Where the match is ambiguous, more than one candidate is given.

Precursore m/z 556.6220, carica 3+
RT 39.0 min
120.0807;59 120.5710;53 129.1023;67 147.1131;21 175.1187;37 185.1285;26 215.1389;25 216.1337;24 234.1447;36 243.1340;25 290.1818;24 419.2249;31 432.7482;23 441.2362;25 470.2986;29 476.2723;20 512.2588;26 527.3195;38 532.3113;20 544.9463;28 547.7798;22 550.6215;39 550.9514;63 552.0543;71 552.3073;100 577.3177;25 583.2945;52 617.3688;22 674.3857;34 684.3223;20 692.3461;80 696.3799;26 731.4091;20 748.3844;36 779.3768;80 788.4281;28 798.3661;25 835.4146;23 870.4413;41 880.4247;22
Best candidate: KLE[Carbamidomethyl]VFNTSDTLESK
Certainty: 30%
Runners-up: K[Carbamidomethyl]LEVFNTSDTLESK 20%; [Carbamidomethyl]-KLEVFNTSDTLESK 15%
The doubt is over which residue is modified.
Precursor neutral mass: 1666.844 Da
Annotated peaks under the best match:
- y1, 147.1131
- y2, 234.1447
- y4, 476.2723
- y5, 577.3177
- y6, 692.3461
- y7, 779.3768
- y8, 880.4247
- b4, 527.3195
- b5, 674.3857
- b6, 788.4281
- y1-H2O, 129.1023
- y2-H2O, 216.1337
- precursor-H2O+++, 550.6215
- imm. F, 120.0807
- precursor-H2O+++ isotope, 550.9514

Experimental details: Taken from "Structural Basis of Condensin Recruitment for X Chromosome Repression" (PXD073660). The biological material was derived from Caenorhabditis elegans. The sample: treatment: BS3 cross-linking; dose: 0.5 mM BS3; extract: in-gel trypsin digest of cross-linked bands. The peptides come from proteins digested with trypsin. Mass spectrometer used: Orbitrap Ascend.